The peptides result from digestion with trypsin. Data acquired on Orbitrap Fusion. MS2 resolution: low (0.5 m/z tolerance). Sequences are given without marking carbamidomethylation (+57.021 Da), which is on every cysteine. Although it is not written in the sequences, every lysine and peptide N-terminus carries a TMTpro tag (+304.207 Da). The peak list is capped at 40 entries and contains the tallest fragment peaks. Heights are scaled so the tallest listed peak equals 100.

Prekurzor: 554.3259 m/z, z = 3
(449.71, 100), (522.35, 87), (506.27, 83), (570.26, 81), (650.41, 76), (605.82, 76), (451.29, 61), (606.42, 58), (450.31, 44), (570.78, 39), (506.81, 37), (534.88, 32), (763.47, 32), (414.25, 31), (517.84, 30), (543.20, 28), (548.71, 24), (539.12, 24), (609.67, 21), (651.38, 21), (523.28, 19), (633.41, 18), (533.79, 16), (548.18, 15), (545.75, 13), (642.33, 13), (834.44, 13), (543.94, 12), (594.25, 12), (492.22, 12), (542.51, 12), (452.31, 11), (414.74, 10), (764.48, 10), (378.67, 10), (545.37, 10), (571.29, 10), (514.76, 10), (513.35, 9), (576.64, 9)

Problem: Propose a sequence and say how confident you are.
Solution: AEHNAALQAK
Confidence in the match: 99%

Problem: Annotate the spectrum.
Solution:
b4(2+) 378.67
b5(2+) 414.25
b6(2+) 449.71
y1 451.29
y1 13C 452.31
b7(2+) 506.27
y2 522.35
y2 13C 523.28
b8(2+) 570.26
b9(2+) 605.82
y3-NH3 633.41
b3 642.33
y3 650.41
y3 13C 651.38
y4 763.47
y4 13C 764.48
y5 834.44

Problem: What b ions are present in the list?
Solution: b3, b4, b5, b6, b7, b8 and b9.

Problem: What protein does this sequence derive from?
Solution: Xyloside xylosyltransferase 1 (XXYLT1, F6XJL0), residues 108 to 117 (other genes whose proteins hold it: 1).